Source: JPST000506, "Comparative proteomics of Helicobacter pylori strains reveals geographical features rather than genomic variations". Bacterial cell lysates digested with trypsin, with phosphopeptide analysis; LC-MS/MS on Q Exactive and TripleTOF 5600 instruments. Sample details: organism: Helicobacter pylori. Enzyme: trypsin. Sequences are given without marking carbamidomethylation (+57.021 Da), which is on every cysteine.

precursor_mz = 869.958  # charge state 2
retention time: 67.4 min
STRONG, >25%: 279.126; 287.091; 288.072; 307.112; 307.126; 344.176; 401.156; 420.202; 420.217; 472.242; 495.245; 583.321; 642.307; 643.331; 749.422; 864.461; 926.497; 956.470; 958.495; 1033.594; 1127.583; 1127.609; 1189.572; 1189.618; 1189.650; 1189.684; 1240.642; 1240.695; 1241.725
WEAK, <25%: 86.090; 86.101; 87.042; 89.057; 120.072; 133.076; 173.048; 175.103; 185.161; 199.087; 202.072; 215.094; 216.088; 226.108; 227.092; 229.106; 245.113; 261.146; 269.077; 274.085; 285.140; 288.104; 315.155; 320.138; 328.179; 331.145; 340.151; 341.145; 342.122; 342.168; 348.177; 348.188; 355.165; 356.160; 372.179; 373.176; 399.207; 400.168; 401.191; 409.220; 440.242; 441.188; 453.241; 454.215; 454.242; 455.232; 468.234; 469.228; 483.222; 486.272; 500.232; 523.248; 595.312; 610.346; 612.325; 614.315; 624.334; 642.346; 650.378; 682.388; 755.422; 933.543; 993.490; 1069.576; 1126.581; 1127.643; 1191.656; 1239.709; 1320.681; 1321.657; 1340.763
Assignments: 348.188 (y3 +SNK), 755.422 (y6 +IFF), 956.470 (y8 +SN), 1069.576 (y9 +L), 1126.581 (y10 +G), 612.325 (b6), 595.312 (b6-NH3), 1127.583 (y10 13C)
Proposed peptide: DGNLVIGLSNIFFSNK at M+1, probability 50%; else DGNLVIGLSNIFFSDK, probability 10%
The evidence is split between these peptides.